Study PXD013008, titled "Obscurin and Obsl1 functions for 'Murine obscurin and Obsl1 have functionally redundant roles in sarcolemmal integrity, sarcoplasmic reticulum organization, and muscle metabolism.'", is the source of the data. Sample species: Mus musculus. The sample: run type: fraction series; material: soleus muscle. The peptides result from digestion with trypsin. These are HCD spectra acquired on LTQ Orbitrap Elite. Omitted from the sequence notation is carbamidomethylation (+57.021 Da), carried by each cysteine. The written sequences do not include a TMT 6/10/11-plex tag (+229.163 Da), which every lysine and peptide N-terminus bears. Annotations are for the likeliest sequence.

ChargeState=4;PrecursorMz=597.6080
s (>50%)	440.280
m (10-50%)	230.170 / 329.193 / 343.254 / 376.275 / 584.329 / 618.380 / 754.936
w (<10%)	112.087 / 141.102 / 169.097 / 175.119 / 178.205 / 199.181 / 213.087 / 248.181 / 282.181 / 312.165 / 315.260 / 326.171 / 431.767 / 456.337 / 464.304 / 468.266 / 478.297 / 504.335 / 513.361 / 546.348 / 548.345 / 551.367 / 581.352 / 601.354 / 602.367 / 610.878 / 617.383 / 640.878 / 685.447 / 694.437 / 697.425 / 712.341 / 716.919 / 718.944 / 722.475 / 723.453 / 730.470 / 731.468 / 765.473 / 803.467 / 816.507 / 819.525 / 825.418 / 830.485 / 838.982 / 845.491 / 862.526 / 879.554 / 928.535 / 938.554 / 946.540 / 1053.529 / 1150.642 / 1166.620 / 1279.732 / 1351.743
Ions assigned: 175.119 y1+ +R, 329.193 y3+ +PG, 879.554 y8+, 440.280 y8++, 610.878 y11++ +IID, 716.919 y13++ +PD, 343.254 b1+ +I, 456.337 b2+ +I, 513.361 b3+ +G, 685.447 b5+ +AT, 478.297 b7++ +NR, 640.878 b10++ +PDI, 697.425 b11++ +I, 754.936 b12++ +D, 803.467 b13++ +P, 838.982 b14++ +A, 312.165 y3-NH3+, 468.266 y4-NH3+, 581.352 y5-NH3+, 694.437 y6-NH3+, 765.473 y7-NH3+, 862.526 y8-NH3+, 431.767 y8-NH3++, 602.367 y11-NH3++, 938.554 b7-NH3+, 1150.642 b9-NH3+, 315.260 a1+, 141.102 int. PA-CO, 169.097 int. PA, 213.087 int. PD, 282.181 int. PAI, 326.171 int. PDI, 551.367 int. PAILR, 112.087 imm. R-NH3, 230.170 whole tag
Top hit: IIGATNRPDIIDPAILRPGR - confident, 99%
Calculated mass: 2386.4012 Da
Explained intensity: 67%
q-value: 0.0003
Measured neutral mass: 2386.403 Da
Specificity: one end was not made by the enzyme
Order not shown by the fragments: A4-T5, N6-R7, P8-D9, I15-R17, P18-G19